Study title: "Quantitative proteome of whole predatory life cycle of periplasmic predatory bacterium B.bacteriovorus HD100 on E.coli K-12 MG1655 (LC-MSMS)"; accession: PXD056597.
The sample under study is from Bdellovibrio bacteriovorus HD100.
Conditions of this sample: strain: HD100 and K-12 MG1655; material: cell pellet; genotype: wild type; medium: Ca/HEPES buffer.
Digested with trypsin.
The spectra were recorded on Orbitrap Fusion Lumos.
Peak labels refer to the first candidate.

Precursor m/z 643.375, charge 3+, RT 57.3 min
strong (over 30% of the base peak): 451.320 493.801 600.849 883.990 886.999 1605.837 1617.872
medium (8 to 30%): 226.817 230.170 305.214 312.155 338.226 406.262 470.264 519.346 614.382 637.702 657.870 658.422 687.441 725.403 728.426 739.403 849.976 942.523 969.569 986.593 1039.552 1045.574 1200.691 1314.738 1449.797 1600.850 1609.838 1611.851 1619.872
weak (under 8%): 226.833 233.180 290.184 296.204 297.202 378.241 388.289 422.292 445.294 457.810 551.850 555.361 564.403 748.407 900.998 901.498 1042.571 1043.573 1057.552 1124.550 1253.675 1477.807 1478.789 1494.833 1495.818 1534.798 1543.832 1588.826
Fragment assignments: whole tag (305.214); internal PVD (312.155); b3++ (338.226); b4-NH3++ (378.241); b1 (406.262); y1 (451.320); b6++ (493.801); b2 (519.346); b8++ (600.849); y2 (614.382); p-NH3+++ (637.702); b9++ (657.870); b3-NH3 (658.422); y3 (728.426); b10++ (739.403); y5 (942.523); b6-NH3 (969.569); b6 (986.593); y6 (1057.552); b8 (1200.691); y8 (1253.675); b9 (1314.738); a10 (1449.797); b10 (1477.807)
Peptide: (tmtpro)-TIRPVDVDNYK(tmtpro)
Conf.: 99%
PTMs: a TMTpro tag on the N-terminus and a TMTpro tag on K11; Formula: C74[13C]14H144N18[15N]4O25; Cleavages seen: 8 of 10; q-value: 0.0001; Protein: UvrABC system protein A (uvrA, Q6MRC9); Protein positions: 637-647; Organism: Bdellovibrio bacteriovorus